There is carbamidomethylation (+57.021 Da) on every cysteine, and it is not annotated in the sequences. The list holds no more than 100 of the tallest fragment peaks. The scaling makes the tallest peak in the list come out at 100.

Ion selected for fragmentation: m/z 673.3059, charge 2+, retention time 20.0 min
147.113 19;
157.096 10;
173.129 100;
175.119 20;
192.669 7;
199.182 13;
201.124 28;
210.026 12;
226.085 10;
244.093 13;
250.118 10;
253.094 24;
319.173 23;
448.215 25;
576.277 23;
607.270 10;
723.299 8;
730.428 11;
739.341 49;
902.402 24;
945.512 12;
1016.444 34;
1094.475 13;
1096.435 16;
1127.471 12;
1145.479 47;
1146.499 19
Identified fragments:
173.129,a2
175.119,y1
201.124,b2
244.093,internal EN
319.173,y3
448.215,y4
576.277,y5
607.270,b5
739.341,y6
902.402,y7
1016.444,y8
1127.471,y9-H2O
1145.479,y9
Best candidate: SIENYYQESGR [very high, 99%]
Modified residues: none
Precursor error: +2.0 ppm
Cleavages seen: 8 of 10
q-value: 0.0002
Neutral mass: 1344.597 Da

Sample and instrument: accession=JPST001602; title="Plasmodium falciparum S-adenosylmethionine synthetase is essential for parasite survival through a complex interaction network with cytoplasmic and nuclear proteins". Recorded for this sample: organism: Plasmodium falciparum; strain: NF54; extract: streptavidin pull-down of biotinylated proteins; method: nanoLC-MS/MS Orbitrap Exploris 480 DDA positive mode. The proteins underwent trypsin digestion. For these spectra the fragmentation method was HCD.